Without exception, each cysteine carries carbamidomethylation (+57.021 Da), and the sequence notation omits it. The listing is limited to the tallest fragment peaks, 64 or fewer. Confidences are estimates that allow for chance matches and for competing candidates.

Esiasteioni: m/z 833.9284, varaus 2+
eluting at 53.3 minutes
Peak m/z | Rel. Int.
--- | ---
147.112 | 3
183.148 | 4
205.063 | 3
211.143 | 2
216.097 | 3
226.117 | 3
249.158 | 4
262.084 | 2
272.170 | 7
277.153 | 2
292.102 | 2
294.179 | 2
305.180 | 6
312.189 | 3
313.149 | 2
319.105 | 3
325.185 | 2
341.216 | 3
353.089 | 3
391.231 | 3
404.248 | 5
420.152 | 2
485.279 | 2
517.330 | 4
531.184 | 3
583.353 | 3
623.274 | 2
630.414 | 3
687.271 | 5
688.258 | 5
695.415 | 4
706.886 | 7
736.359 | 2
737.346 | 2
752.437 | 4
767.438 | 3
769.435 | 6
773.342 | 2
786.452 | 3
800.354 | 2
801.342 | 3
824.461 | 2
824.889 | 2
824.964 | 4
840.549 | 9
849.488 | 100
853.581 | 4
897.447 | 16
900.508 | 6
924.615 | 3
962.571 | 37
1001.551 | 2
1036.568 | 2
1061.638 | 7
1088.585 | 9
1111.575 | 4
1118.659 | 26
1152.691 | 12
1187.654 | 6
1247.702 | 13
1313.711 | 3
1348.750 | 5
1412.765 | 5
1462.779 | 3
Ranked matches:
#1 GM(ox)NTEGVLPGPLNVPR, probability 0.99
Monoisotopic mass: 1665.8508 Da; Backbone bonds with an ion: 11 of 15; Residues the ladder does not order: G1-M2, P11-L12, N13-V14, P15-R16
Ions assigned: internal LP-28 = 183.148, b2 = 205.063, internal LP = 211.143, internal NT = 216.097, internal M(ox)N = 262.084, y2 = 272.170, b3 = 319.105, internal PLN = 325.185, b4 = 420.152, y4 = 485.279, b5-18 = 531.184, b7-18 = 687.271, b7-17 = 688.258, y6 = 695.415, y7 = 752.437, b8-18 = 800.354, b8-17 = 801.342, y8 = 849.488, y9 = 962.571, y10 = 1061.638, y11 = 1118.659, y12 = 1247.702, y13 = 1348.750, y14 = 1462.779

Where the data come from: The peptides come from proteins digested with trypsin. MS instrument: Orbitrap Fusion Lumos | fragmentation: HCD.